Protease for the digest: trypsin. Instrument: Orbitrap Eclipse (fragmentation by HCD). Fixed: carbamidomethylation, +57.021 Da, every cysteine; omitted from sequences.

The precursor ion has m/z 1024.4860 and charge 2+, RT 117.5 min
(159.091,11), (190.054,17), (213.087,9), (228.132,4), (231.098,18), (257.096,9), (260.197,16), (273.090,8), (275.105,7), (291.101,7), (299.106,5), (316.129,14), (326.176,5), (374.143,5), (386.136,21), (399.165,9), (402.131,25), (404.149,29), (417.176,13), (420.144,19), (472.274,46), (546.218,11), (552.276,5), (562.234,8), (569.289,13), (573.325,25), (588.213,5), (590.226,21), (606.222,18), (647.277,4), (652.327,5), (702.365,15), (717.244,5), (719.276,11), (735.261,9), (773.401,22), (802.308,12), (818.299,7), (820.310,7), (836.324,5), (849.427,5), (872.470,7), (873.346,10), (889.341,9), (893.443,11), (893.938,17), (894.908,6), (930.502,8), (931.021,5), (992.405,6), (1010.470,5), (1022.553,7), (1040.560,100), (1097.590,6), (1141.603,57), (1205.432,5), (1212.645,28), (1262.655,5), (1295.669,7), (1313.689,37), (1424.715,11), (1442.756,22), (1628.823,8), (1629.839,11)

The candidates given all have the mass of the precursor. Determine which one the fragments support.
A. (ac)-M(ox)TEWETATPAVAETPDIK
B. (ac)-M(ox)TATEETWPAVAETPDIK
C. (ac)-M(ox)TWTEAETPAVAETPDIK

A - (ac)-M(ox)TEWETATPAVAETPDIK. Matching b and y ions: 18 for A, 9 for B and 10 for C.

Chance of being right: 0.90
Peak identities: W immonium 159.091 | b1 190.054 | int(PD) 213.087 | int(TE) 231.098 | y2 260.197 | b2-H2O 273.090 | b2 291.101 | int(EW) 316.129 | int(TEW-H2O) 399.165 | b3-H2O 402.131 | int(TEW) 417.176 | b3 420.144 | y4 472.274 | int(TEWE) 546.218 | int(PAVAET) 569.289 | y5 573.325 | b4-H2O 588.213 | b4 606.222 | y6 702.365 | b5-H2O 717.244 | b5 735.261 | y7 773.401 | b6-H2O 818.299 | b6 836.324 | y8 872.470 | b7-H2O 889.341 | y10-H2O 1022.553 | y10 1040.560 | y11 1141.603 | y12 1212.645 | y13-H2O 1295.669 | y13 1313.689 | y14-H2O 1424.715 | y14 1442.756 | y15 1628.823 | y15 isotope 1629.839